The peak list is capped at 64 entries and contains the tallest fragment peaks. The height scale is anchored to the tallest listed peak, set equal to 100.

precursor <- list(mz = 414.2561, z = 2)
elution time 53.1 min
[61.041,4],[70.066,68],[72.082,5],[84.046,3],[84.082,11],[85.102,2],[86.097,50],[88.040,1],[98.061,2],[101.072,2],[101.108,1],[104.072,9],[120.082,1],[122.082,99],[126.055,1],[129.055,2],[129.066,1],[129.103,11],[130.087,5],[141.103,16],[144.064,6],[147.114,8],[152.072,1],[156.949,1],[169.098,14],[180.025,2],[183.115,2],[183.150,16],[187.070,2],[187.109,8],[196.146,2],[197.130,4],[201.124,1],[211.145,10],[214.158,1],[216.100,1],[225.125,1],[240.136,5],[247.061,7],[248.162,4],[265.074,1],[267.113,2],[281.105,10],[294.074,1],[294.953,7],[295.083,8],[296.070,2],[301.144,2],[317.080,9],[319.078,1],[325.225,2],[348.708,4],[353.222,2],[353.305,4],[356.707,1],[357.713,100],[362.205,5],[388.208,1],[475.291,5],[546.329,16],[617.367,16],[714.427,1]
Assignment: LPAALNTK
Assignment confidence: confident
PTMs: none | Chemical formula: C37H66N10O11 | Monoisotopic mass: 826.4913 Da | Precursor neutral mass: 826.498 Da
Matched peaks:
70.066 → imm. P
84.082 → imm. K-NH3
86.097 → imm. L/I
101.108 → imm. K
129.103 → y(1)-H2O+
130.087 → y(1)-NH3+
141.103 → internal-PA-CO
147.114 → y(1)+
169.098 → internal-PA
183.150 → a(2)+
211.145 → b(2)+
216.100 → internal-NT
240.136 → internal-PAA
248.162 → y(2)+
325.225 → a(4)+
348.708 → y(7)-H2O++
353.222 → b(4)+
357.713 → y(7)++
362.205 → y(3)+
475.291 → y(4)+
546.329 → y(5)+
617.367 → y(6)+
714.427 → y(7)+

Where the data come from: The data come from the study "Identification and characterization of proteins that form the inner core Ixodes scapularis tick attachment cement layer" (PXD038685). The study covers Ixodes scapularis and Oryctolagus cuniculus. Laser-captured cement from skin cryosections extracted in urea buffer, reduced (TCEP), alkylated (iodoacetamide), trypsin-digested in solution; nanoflow reversed-phase C18 LC-MS/MS on Easy NanoLC II with Q Exactive, searched against tick and rabbit proteins. For digestion, trypsin was used. Measurements were performed with Q Exactive HF as the instrument.